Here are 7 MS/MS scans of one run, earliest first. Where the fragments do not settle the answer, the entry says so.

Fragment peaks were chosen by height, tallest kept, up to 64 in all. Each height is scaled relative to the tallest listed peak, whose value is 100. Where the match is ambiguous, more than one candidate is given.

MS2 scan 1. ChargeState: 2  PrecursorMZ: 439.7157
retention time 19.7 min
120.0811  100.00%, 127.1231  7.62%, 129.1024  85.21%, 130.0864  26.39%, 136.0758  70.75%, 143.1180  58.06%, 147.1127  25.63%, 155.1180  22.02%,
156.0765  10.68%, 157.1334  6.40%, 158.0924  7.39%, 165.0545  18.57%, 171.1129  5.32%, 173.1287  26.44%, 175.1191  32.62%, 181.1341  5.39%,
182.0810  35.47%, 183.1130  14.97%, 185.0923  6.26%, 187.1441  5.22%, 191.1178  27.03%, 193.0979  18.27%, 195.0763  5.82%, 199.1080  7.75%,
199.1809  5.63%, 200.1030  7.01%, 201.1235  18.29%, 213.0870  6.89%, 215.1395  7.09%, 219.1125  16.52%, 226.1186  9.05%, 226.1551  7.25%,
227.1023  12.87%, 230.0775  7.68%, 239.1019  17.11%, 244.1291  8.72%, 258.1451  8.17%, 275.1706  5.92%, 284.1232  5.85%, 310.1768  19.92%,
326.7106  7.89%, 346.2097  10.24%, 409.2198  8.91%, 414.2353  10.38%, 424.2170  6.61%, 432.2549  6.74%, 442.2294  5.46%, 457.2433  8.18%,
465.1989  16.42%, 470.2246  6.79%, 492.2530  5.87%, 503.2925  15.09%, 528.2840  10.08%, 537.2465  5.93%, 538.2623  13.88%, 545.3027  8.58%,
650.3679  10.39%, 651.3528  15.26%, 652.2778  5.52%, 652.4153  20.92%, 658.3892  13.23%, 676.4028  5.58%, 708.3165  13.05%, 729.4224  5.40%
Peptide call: GIKDPEGY
Confidence: tentative, 50%
Alternatives: anything else - tentative, 50%
Peak assignments: {"y1": 182.0810, "y2": 239.1019, "y4": 465.1989, "y6": 708.3165, "b2": 171.1129, "b4": 414.2353, "b4-NH3(2+)": 199.1080, "a2": 143.1180, "int PEG": 284.1232, "int KDPE": 470.2246, "imm Y": 136.0758}

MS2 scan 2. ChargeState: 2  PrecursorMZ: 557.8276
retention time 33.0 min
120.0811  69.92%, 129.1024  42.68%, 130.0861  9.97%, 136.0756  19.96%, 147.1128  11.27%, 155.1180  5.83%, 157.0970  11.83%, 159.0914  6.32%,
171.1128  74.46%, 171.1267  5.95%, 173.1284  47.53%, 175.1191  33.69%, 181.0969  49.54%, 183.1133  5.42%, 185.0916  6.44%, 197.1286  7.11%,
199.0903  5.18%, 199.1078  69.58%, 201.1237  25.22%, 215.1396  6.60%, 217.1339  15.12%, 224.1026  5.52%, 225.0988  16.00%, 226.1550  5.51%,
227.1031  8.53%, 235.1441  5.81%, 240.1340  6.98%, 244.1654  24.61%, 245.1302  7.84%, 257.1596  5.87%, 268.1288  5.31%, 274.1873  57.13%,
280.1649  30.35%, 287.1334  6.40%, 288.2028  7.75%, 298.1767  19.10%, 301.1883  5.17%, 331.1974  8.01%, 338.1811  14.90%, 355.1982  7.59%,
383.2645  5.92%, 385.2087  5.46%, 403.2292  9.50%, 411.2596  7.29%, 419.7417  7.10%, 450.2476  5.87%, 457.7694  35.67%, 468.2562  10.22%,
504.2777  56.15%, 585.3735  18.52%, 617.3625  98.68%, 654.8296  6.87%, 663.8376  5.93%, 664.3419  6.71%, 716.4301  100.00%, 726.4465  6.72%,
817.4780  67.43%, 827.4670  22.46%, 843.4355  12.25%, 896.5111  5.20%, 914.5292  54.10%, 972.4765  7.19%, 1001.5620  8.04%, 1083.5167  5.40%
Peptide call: ISPTVITEVR
Confidence: firm, 99%
Calculated monoisotopic mass: 1113.6394 Da | Matched intensity: 66% | Bond coverage: 9 of 9 | Protein's organism: Mus musculus
Peak assignments: {"y1": 175.1191, "y2": 274.1873, "y3": 403.2292, "y4": 504.2777, "y5": 617.3625, "y6": 716.4301, "y7": 817.4780, "y8": 914.5292, "y8(2+)": 457.7694, "y9": 1001.5620, "b2": 201.1237, "b3": 298.1767, "y2-NH3": 257.1596, "b2-H2O": 183.1133, "b3-H2O": 280.1649, "a2": 173.1284, "int SP-CO": 157.0970, "int PT-CO": 171.1128, "int PT-H2O": 181.0969, "int SP": 185.0916, "int IT-H2O": 197.1286, "int PT": 199.1078, "int IT": 215.1396, "int SPTV": 385.2087, "int PTVI": 411.2596}

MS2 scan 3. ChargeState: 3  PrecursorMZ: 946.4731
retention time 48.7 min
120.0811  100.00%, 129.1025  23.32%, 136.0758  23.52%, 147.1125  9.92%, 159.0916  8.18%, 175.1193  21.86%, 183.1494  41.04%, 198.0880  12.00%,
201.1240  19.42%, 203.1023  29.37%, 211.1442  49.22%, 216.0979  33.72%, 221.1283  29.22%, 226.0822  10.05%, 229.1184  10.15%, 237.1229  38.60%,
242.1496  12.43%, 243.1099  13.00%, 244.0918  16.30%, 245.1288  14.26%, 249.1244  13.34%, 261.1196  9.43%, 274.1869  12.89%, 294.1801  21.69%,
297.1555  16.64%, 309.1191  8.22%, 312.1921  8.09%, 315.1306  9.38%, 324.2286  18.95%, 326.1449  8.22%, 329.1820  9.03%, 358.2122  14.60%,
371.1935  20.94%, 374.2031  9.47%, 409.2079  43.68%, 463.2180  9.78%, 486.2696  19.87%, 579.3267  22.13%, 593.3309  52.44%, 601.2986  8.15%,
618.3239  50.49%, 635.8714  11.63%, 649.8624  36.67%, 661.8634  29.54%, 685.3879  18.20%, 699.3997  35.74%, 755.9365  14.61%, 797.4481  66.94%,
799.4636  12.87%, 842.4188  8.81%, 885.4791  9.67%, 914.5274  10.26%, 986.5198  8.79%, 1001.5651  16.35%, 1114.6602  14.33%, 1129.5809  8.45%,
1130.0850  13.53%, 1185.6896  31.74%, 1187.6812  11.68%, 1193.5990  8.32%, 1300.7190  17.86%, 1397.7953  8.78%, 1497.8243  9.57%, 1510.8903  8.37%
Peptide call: LPLPLGRDEGHIVLSGDSNTADQNTFA
Confidence: good, 90%
Calculated monoisotopic mass: 2836.3992 Da | Matched intensity: 35% | Bond coverage: 11 of 26 | Protein's organism: Mus musculus
Peak assignments: {"y2": 237.1229, "b2": 211.1442, "b3": 324.2286, "b11(2+)": 593.3309, "b12(2+)": 649.8624, "b13": 1397.7953, "b13(2+)": 699.3997, "b14": 1510.8903, "b14(2+)": 755.9365, "b15(2+)": 799.4636, "b17(2+)": 885.4791, "b22(2+)": 1129.5809, "b23(2+)": 1193.5990, "a2": 183.1494, "int ADQ": 315.1306, "imm F": 120.0811, "b22(2+) 13C": 1130.0850}

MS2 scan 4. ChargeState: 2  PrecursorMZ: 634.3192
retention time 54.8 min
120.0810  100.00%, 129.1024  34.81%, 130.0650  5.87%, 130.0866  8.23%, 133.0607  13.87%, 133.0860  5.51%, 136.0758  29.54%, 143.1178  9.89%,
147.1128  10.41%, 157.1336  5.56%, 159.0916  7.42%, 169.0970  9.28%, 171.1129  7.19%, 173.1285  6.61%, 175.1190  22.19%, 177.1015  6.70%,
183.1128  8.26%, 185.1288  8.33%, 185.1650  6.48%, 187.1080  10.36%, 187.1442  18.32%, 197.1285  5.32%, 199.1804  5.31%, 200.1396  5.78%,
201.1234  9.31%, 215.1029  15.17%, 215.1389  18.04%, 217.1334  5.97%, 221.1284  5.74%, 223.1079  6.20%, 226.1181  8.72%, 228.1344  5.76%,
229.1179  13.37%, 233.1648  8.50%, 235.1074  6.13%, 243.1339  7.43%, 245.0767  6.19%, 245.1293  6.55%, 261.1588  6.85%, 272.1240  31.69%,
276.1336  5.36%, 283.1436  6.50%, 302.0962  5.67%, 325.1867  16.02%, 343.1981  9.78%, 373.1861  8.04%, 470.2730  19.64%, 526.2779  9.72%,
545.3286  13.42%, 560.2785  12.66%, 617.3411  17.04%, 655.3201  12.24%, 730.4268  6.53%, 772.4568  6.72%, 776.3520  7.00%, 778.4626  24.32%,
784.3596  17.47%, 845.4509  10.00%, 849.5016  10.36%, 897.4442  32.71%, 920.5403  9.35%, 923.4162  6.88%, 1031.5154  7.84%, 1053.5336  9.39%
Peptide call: VDGVLEEFGFR
Confidence: firm, 99%
Calculated monoisotopic mass: 1266.6245 Da | Matched intensity: 33% | Bond coverage: 7 of 10 | Protein's organism: Mus musculus
Peak assignments: {"y1": 175.1190, "y4": 526.2779, "y5": 655.3201, "y6": 784.3596, "y7": 897.4442, "y9": 1053.5336, "b2": 215.1029, "b3": 272.1240, "a2": 187.1080, "imm F": 120.0810}

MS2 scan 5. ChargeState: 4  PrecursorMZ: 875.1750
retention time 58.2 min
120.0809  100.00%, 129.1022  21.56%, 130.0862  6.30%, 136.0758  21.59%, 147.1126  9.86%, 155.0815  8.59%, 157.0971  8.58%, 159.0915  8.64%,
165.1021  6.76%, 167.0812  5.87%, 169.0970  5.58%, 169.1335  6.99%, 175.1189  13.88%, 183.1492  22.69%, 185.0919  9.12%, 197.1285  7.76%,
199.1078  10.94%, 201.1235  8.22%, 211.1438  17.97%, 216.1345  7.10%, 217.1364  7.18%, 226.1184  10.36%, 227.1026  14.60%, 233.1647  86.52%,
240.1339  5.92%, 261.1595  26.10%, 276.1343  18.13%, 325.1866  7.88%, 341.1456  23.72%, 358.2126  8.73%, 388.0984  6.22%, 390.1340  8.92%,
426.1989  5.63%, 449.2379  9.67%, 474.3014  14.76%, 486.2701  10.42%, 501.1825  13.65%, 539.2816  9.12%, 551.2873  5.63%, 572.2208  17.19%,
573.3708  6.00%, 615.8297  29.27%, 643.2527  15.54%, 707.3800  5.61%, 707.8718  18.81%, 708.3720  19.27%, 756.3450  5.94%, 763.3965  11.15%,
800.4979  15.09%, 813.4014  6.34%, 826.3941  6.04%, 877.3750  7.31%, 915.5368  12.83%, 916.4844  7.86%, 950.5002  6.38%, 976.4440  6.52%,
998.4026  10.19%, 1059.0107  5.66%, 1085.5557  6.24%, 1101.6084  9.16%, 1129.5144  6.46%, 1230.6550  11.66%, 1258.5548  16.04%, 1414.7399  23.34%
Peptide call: FILDGWHEMEPENPLFQPSPSMN(deam)NLVAQKK
Confidence: good, 85%
Alternatives: anything else - speculative, 15%
Calculated monoisotopic mass: 3496.6795 Da | Matched intensity: 68% | Bond coverage: 10 of 29 | Protein's organism: Mus musculus
Peak assignments: {"y1": 147.1126, "y4": 474.3014, "y5": 573.3708, "y7": 800.4979, "y11": 1230.6550, "y11(2+)": 615.8297, "y13": 1414.7399, "y13(2+)": 707.8718, "y17(2+)": 950.5002, "b2": 261.1595, "b9": 1129.5144, "b10": 1258.5548, "y1-H2O": 129.1022, "y1-NH3": 130.0862, "a2": 233.1647, "int PS-CO": 157.0971, "int PS-H2O": 167.0812, "int PL-CO": 183.1492, "int PS": 185.0919, "int EP-CO": 199.1078, "int PL": 211.1438, "int QP": 226.1184, "int EP": 227.1026, "int FQ": 276.1343, "int NPL": 325.1866, "int PEN": 341.1456, "int PLF": 358.2126, "int EME": 390.1340, "int PLFQ": 486.2701, "imm F": 120.0809, "imm W": 159.0915, "y13(2+) 13C": 708.3720}

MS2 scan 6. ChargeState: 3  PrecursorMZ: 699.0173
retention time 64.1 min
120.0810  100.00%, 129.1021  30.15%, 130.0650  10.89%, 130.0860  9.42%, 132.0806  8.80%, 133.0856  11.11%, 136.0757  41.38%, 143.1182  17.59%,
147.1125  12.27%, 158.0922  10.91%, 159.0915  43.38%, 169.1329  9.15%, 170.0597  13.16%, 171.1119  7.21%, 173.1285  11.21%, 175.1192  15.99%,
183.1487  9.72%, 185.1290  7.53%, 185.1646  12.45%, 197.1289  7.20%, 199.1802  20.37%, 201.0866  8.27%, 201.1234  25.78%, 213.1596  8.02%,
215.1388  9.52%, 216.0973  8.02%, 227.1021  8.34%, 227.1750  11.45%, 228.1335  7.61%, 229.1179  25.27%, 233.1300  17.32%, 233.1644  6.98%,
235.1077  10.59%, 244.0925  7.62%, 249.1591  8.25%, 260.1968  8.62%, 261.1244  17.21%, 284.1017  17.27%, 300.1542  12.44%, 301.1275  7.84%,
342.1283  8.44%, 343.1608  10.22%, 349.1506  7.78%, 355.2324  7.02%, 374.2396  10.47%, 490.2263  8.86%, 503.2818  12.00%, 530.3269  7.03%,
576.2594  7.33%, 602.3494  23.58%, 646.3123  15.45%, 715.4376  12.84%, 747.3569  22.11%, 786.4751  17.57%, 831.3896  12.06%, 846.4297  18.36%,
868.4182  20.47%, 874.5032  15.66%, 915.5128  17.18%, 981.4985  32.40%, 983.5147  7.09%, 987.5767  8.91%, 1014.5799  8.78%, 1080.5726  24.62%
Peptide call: M(ox)ILLDDNFASIVTGVEEGR
Confidence: good, 90%
Calculated monoisotopic mass: 2094.0303 Da | Matched intensity: 25% | Bond coverage: 7 of 18
Peak assignments: {"y1": 175.1192, "y4": 490.2263, "y6": 646.3123, "y7": 747.3569, "y8": 846.4297, "b2": 261.1244, "b7": 831.3896, "y1-NH3": 158.0922, "b2-CH4SO": 197.1289, "a2": 233.1300, "imm F": 120.0810}

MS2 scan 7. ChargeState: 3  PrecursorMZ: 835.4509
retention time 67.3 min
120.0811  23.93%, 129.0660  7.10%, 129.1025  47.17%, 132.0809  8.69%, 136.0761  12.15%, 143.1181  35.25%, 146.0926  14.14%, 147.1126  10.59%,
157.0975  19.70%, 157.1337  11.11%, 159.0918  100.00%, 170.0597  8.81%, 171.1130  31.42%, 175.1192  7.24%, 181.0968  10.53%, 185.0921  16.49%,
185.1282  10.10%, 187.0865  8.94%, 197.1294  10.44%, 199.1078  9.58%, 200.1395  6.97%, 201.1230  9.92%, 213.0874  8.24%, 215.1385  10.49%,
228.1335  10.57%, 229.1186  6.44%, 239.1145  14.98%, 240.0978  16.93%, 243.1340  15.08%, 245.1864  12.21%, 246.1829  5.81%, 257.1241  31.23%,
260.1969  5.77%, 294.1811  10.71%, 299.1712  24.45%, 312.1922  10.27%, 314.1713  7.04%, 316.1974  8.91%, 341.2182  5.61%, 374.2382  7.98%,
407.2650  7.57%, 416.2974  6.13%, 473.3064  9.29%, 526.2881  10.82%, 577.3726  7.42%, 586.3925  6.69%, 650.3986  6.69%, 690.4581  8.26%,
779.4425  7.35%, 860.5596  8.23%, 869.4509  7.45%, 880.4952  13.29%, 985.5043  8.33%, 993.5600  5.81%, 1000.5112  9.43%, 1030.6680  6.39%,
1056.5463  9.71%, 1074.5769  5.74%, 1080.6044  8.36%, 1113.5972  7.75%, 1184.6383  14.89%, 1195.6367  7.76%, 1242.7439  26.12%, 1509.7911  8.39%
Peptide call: AVWPTLVDINSLDSLTEAYKLR
Confidence: firm, 99%
Calculated monoisotopic mass: 2503.3322 Da | Matched intensity: 35% | Bond coverage: 11 of 21
Peak assignments: {"y1": 175.1192, "y3": 416.2974, "y5": 650.3986, "y6": 779.4425, "y7": 880.4952, "y9": 1080.6044, "y10": 1195.6367, "y13": 1509.7911, "y15(2+)": 869.4509, "y19(2+)": 1074.5769, "b2": 171.1130, "y3-NH3(2+)": 200.1395, "a2": 143.1181, "int PTL-H2O": 294.1811, "int PTL": 312.1922, "int PTLVD": 526.2881, "imm Y": 136.0761, "imm W": 159.0918}

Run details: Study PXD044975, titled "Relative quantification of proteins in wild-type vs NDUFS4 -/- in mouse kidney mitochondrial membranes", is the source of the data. Species of origin: Mus musculus. The study examines how loss of complex I subunit NDUFS4, in a mouse model of Leigh syndrome, affects complex I structure, assembly and function. This dataset gives label-free relative quantification of proteins in kidney mitochondrial membranes from wild-type and ndufs4 knockout littermates, with repeated injections of one sample per genotype. Sample details: material: kidney mitochondrial membranes; genotype: wild type; health: healthy; time: age 4-5 weeks. Proteins were subjected to digestion with trypsin. The measurements used Q Exactive HF as the mass spectrometer and HCD for fragmentation.